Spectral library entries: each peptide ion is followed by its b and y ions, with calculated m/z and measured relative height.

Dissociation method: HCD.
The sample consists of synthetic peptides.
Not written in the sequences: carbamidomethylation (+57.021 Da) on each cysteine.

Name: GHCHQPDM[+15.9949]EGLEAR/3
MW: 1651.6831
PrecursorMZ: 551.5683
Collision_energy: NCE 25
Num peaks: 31
175.119 3 y1
178.063 6 b3^2
195.088 32 b2
246.156 29 y2
310.622 29 b5^2
355.118 6 b3
359.148 4 b6^2
375.199 9 y3
411.195 7 y7^2
416.661 40 b7^2
468.708 1 y8^2
488.283 7 y4
490.179 25 b8^2
492.177 17 b4
517.235 100 y9^2
545.304 37 y5
554.700 28 b9^2
581.264 9 y10^2
583.211 13 b10^2
620.236 45 b5
639.753 8 b11^2
649.793 6 y11^2
674.347 20 y6
704.274 21 b12^2
729.809 48 y12^2
739.793 2 b13^2
821.382 16 y7
832.315 4 b7
936.409 5 y8
1033.462 15 y9
1161.521 1 y10

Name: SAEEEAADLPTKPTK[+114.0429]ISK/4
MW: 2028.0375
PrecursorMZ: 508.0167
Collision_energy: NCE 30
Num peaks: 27
147.113 3 y1
159.076 7 b2
234.145 5 y2
288.119 4 b3
347.229 2 y3
371.892 17 y9^3
394.237 1 y6^2
409.587 1 y10^3
417.162 6 b4
458.285 8 y7^2
508.809 5 y8^2
546.204 9 b5
557.335 100 y9^2
589.367 1 y4
613.877 11 y10^2
617.241 12 b6
671.390 15 y11^2
688.278 4 b7
690.414 1 y5
706.909 8 y12^2
742.428 3 y13^2
787.467 28 y6
803.305 10 b8
806.949 2 y14^2
915.562 4 y7
1016.610 2 y8
1113.663 2 y9

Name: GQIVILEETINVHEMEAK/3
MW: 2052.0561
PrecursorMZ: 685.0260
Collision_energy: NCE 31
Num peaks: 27
147.113 12 y1
186.087 100 b2
218.150 15 y2
299.171 46 b3
347.193 4 y3
398.240 12 b4
478.233 7 y4
479.227 4 y8^2
511.324 4 b5
535.769 3 y9^2
586.292 8 y10^2
607.276 9 y5
624.408 2 b6
650.814 9 y11^2
715.335 18 y12^2
744.334 29 y6
771.877 27 y13^2
828.419 24 y14^2
843.403 7 y7
877.953 11 y15^2
934.495 4 y16^2
957.446 32 y8
1070.530 17 y9
1171.578 18 y10
1300.620 15 y11
1429.663 15 y12
1542.747 10 y13

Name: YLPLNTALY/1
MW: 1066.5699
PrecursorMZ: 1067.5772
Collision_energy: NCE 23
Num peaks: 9
374.207 2 b3
487.292 2 b4
581.293 4 y5
601.334 7 b5
702.382 14 b6
773.419 45 b7
791.430 100 y7
886.503 43 b8
904.514 1 y8

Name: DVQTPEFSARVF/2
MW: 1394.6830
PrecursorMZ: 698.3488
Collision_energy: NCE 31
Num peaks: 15
166.086 1 y1
215.103 18 b2
265.155 2 y2
343.161 23 b3
421.256 2 y3
444.209 16 b4
476.748 17 y8^2
492.293 4 y4
527.272 5 y9^2
579.325 10 y5
726.393 14 y6
855.436 6 y7
952.489 100 y8
1053.536 24 y9
1181.595 6 y10

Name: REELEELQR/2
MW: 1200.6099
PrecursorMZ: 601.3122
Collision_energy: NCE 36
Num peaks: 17
175.119 100 y1
286.151 34 b2
303.178 8 y2
329.164 2 b5^2
393.685 3 b6^2
415.194 22 b3
416.262 41 y3
450.227 1 b7^2
528.278 16 b4
545.304 27 y4
657.320 35 b5
674.347 10 y5
786.363 65 b6
899.447 26 b7
916.473 22 y7
1027.505 23 b8
1045.516 27 y8

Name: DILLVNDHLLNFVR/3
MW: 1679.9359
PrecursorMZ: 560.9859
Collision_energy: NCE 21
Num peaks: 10
229.118 48 b2
342.202 21 b3
455.286 5 b4
507.280 1 y8^2
535.299 2 y4
564.301 12 y9^2
613.836 45 y10^2
648.383 1 y5
670.378 52 y11^2
726.920 100 y12^2

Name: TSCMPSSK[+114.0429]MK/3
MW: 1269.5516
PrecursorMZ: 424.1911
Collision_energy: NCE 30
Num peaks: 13
147.113 27 y1
189.087 25 b2
278.153 36 y2
349.118 58 b3
396.208 31 y6^2
461.728 3 y7^2
480.158 21 b4
520.291 32 y3
577.211 3 b5
607.323 69 y4
694.355 55 y5
791.408 100 y6
922.448 10 y7